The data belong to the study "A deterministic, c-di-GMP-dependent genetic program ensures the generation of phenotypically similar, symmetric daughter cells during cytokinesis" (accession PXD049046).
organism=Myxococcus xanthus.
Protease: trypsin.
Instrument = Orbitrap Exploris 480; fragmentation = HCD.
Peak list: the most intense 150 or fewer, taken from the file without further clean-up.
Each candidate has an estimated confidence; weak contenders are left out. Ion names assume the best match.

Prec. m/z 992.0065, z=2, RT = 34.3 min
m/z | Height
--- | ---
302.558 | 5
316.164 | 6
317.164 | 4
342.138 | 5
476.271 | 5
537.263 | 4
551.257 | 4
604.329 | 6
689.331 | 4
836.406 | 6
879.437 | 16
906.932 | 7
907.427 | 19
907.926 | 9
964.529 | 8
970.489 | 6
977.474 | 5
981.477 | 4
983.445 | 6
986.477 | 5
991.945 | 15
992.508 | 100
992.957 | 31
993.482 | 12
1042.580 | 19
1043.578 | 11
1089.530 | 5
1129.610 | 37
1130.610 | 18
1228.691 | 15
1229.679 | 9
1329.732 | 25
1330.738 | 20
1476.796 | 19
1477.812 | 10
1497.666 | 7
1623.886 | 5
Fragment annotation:
y4+: 476.271
y5+: 604.329
y9+: 1042.580
y10+: 1129.610
y11+: 1228.691
y12+: 1329.732
y13+: 1476.796
y14+: 1623.886
b4-H2O+: 342.138
b8-H2O+: 836.406
y9+ M+1: 1043.578
y10+ M+1: 1130.610
y12+ M+1: 1330.738
Top candidate: GSSQFFTVSPELVQSLEK [fairly high, 90%]
Calculated monoisotopic mass: 1981.9997 Da
Share of listed intensity explained: 39%
Cleavages seen: 8 of 17
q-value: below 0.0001
Taxon: Myxococcus xanthus
Neutral mass: 1981.998 Da